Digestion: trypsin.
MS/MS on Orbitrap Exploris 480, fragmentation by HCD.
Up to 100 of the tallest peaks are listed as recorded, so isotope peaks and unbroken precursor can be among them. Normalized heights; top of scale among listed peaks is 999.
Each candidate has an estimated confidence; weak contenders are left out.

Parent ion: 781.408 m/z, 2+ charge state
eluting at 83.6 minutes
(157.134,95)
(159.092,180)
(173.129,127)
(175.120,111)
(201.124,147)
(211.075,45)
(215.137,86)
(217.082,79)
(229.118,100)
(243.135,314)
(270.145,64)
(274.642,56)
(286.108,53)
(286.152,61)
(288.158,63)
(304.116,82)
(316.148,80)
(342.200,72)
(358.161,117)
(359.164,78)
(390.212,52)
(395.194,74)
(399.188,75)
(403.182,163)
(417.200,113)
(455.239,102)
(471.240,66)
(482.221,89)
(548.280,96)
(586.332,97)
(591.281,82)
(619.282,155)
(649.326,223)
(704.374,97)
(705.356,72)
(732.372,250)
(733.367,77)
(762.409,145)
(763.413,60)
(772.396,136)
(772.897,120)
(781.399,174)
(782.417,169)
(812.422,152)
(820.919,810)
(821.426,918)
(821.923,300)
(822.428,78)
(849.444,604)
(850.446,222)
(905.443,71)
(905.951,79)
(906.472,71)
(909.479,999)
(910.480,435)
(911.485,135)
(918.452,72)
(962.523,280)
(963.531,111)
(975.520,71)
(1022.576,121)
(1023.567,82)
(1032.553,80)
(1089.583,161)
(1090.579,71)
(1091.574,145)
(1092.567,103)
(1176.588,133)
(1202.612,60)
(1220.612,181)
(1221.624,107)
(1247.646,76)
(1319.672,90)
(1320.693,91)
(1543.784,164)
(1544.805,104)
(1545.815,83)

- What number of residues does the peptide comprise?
  Peptide length = 14 residues.

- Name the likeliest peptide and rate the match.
  LEVEEISLTSASQR, probability 0.99

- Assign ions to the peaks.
  175.120 [y(1)]; 215.137 [a(2)]; 243.135 [b(2)]; 286.152 [y(2)-NH3]; 342.200 [b(3)]; 358.161 [int(EVE)]; 390.212 [y(3)]; 471.240 [b(4)]; 548.280 [y(5)]; 649.326 [y(6)]; 762.409 [y(7)]; 763.413 [y(7) isotope]; 772.396 [precursor-H2O^2+]; 772.897 [precursor-H2O^2+ isotope]; 849.444 [y(8)]; 850.446 [y(8) isotope]; 962.523 [y(9)]; 963.531 [y(9) isotope]; 1091.574 [y(10)]; 1202.612 [y(11)-H2O]; 1220.612 [y(11)]; 1221.624 [y(11) isotope]; 1319.672 [y(12)]

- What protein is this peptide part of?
  Gamma-parvin (Parvg, Q9ERD8), residues 90 to 103.

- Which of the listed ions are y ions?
  y1, y3, y5, y6, y7, y8, y9, y10, y11 and y12.

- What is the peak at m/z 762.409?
  The identity of the m/z 762.409 peak is y(7): the last 7 residues (LTSASQR), charge 1+.

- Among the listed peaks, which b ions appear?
  b2, b3 and b4.